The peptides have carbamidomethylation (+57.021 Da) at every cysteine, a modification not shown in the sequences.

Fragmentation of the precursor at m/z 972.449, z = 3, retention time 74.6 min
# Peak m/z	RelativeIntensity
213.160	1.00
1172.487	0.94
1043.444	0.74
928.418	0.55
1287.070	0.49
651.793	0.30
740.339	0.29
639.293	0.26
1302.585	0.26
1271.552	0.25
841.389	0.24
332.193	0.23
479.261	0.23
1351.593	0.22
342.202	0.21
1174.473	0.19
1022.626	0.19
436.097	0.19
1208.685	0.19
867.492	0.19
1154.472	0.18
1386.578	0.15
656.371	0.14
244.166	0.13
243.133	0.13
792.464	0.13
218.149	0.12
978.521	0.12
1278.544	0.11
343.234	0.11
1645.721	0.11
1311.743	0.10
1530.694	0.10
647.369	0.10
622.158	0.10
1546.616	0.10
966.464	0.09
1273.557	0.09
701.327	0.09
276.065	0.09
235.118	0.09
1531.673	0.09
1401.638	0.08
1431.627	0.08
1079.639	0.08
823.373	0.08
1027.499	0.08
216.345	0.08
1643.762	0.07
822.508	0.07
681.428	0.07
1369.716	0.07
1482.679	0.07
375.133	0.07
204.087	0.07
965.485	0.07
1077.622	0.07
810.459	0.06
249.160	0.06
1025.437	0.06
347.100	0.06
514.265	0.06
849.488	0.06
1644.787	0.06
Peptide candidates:
* VLEPTLK[+42.0470]SLGECCDVEDSTTCFNAK 80%
Precursor neutral mass: 2914.325 Da
Peak annotations:
218.15: y2
332.19: y3
479.26: y4
639.29: y5
740.34: y6
841.39: y7
928.42: y8
1043.44: y9
1172.49: y10
1271.55: y11
1386.58: y12
1546.62: y13
213.16: b2
342.20: b3
1644.79: b14
823.37: y7-18
1025.44: y9-18
1154.47: y10-18
243.13: int. LE
276.07: int. CD
347.10: int. GEC
375.13: int. CDV
436.10: int. CCD

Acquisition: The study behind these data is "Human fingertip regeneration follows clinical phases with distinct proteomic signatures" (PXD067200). The sample under study is from Homo sapiens. Sample details: material: wound fluid; clinical group: fingertip amputation wound; treatment: silicone finger cap. Digest: trypsin. Data were collected on Q Exactive HF.